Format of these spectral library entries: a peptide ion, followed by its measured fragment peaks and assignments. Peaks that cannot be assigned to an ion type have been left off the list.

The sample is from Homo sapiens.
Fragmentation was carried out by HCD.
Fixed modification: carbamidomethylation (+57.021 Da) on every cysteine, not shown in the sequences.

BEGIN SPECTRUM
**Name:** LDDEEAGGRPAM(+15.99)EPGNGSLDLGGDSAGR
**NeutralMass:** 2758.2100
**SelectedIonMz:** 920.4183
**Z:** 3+
(102.056, 574) imm E, (175.119, 997) y1, (201.125, 2778) a2, (217.083, 420) internal DE-CO, (229.120, 2729) b2, (232.142, 877) y2,
(245.078, 3034) internal DE, (259.094, 943) internal EE, (269.127, 931) internal PGN, (303.179, 601) y3, (330.133, 636) internal EEA, (342.192, 458) internal AGGR,
(344.147, 4138) b3, (360.106, 1369) internal DDE, (374.122, 1982) internal DEE, (390.212, 4609) y4, (455.179, 737) b4-H2O, (473.192, 1761) b4,
(489.150, 1417) internal DDEE, (505.238, 533) y5, (562.262, 1952) y6, (574.238, 521) a5, (584.220, 450) b5-H2O, (602.234, 1374) b5,
(619.283, 9999) y7, (673.276, 831) b6, (732.368, 6611) y8, (847.396, 7841) y9, (943.416, 4772) b9, (960.480, 3134) y10,
(1047.512, 2019) y11, (1104.537, 3591) y12, (1111.511, 707) b11, (1258.545, 1251) b12, (1275.591, 804) y14, (1372.646, 1614) y15,
(1387.591, 1771) b13, (1388.592, 2091) b13 iso1
END SPECTRUM
How sure: almost certain

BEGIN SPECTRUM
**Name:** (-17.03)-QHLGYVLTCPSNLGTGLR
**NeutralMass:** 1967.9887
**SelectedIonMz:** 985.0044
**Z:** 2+
(110.072, 1262) imm H, (136.076, 725) imm Y, (143.119, 944) internal LG-CO, (171.113, 267) internal LG, (175.120, 1085) y1, (221.104, 2663) a2,
(249.099, 9438) b2, (297.157, 1033) internal SNL-H2O, (315.168, 2206) internal SNL, (334.175, 428) internal LGY, (334.190, 765) a3, (345.226, 439) y3,
(362.184, 4480) b3, (419.206, 9999) b4, (446.274, 263) y4, (469.242, 240) internal PSNLG, (503.297, 870) y5, (554.275, 7880) a5,
(582.270, 9604) b5, (616.381, 553) y6, (653.344, 1505) a6, (681.339, 4096) b6, (713.399, 408) y7-NH3, (730.429, 230) y7,
(794.424, 807) b7, (817.461, 230) y8, (877.460, 879) b8-H2O, (897.489, 543) y9-NH3, (914.511, 6288) y9, (1057.516, 379) y10-NH3,
(1074.541, 4931) y10, (1157.585, 372) y11-H2O, (1175.590, 7699) y11, (1270.662, 284) y12-H2O, (1271.660, 305) y12-H2O iso1, (1288.674, 8808) y12,
(1387.742, 4628) y13, (1550.810, 868) y14, (1607.826, 1730) y15, (1720.913, 397) y16
END SPECTRUM
How sure: almost certain